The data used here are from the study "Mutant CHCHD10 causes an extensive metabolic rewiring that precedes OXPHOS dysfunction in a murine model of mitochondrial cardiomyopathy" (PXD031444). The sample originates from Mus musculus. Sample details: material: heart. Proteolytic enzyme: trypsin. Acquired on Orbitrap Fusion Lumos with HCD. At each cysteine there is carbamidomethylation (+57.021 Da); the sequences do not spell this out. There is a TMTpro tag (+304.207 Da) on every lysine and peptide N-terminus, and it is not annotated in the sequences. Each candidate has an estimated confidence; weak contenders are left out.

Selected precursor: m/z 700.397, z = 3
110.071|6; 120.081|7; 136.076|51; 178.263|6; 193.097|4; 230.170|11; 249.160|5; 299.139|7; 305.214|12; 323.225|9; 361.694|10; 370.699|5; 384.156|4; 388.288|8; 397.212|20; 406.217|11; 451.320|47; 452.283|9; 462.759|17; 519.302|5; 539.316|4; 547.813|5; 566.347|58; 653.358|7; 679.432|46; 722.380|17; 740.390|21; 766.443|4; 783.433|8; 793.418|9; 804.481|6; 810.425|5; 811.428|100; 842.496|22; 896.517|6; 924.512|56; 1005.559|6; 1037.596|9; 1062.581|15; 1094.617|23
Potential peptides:
#1 FSGGSAIIGYYLDK [high, 99%]
PTMs: only the fixed ones; Elemental formula: C86[13C]14H153N17[15N]4O27; Calculated monoisotopic mass: 2098.1596 Da; Explained intensity: 79%; Backbone bonds with an ion: 12 of 13; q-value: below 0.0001; Protein match: Myomesin 2 (Myom2, Q14BI5); Protein positions: 736-749; Protein's organism: Mus musculus; Measured neutral mass: 2098.169 Da
Annotated peaks:
110.071|6 <?>; 120.081|7 <F immonium>; 136.076|51 <Y immonium>; 178.263|6 <?>; 193.097|4 <?>; 230.170|11 <?>; 249.160|5 <?>; 299.139|7 <?>; 305.214|12 <cleaved tag>; 323.225|9 <?>; 361.694|10 <?>; 370.699|5 <?>; 384.156|4 <internal-GYY>; 388.288|8 <?>; 397.212|20 <?>; 406.217|11 <?>; 451.320|47 <y1+>; 452.283|9 <b1+>; 462.759|17 <?>; 519.302|5 <?>; 539.316|4 <b2+>; 547.813|5 <?>; 566.347|58 <y2+>; 653.358|7 <b4+>; 679.432|46 <y3+>; 722.380|17 <b5-H2O+>; 740.390|21 <b5+>; 766.443|4 <?>; 783.433|8 <a6+>; 793.418|9 <b6-H2O+>; 804.481|6 <?>; 810.425|5 <?>; 811.428|100 <b6+>; 842.496|22 <y4+>; 896.517|6 <a7+>; 924.512|56 <b7+>; 1005.559|6 <y5+>; 1037.596|9 <b8+>; 1062.581|15 <y6+>; 1094.617|23 <b9+>